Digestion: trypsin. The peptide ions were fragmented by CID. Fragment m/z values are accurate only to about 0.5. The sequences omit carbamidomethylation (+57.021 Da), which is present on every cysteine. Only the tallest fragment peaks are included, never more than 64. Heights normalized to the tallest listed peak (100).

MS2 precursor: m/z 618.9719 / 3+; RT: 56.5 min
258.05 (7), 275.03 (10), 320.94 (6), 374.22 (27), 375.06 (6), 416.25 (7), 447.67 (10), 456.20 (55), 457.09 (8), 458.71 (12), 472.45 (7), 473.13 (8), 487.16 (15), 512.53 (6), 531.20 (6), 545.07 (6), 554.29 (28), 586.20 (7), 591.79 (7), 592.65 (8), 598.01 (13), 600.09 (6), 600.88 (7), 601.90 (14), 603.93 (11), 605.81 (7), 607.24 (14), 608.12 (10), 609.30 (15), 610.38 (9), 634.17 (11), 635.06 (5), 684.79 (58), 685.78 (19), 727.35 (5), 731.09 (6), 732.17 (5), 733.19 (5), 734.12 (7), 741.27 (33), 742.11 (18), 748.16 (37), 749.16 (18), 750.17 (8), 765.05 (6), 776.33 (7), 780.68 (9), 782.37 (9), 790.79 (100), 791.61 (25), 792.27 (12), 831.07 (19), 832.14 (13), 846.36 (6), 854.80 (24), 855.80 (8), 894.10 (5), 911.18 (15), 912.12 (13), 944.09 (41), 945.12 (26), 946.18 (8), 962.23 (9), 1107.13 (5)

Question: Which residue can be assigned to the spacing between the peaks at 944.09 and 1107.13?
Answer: The peaks are 163.04 apart, matching tyrosine (Y) with residue mass 163.06.

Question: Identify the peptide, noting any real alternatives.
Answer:
1. TPLM(+15.99)QEDIYNM(+15.99)LVQK - firm

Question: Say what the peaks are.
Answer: 275.03 is y(2) | 416.25 is b(7)^2 | 456.20 is y(7)^2 | 472.45 is b(8)^2 | 487.16 is y(4) | 512.53 is y(8)^2 | 545.07 is b(9)-H2O^2 | 554.29 is b(9)^2 | 634.17 is y(5) | 635.06 is y(5)+i | 684.79 is b(11)^2 | 731.09 is y(6)-NH3 | 741.27 is b(12)^2 | 748.16 is y(6) | 749.16 is y(6)+i | 790.79 is b(13)^2 | 831.07 is b(7) | 832.14 is b(7)+i | 854.80 is b(14)^2 | 911.18 is y(7) | 944.09 is b(8) | 945.12 is b(8)+i | 1107.13 is b(9)

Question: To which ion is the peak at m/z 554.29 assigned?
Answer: Ion b(9)^2 is the peak at m/z 554.29: the first 9 residues (TPLMQEDIY), charge 2+.

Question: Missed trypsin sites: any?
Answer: None.

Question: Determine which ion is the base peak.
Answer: At m/z 790.79 the ion is b(13)^2, which denotes the first 13 residues (TPLMQEDIYNMLV), charge 2+.

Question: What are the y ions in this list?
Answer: y2, y4, y5, y6, y7 and y8.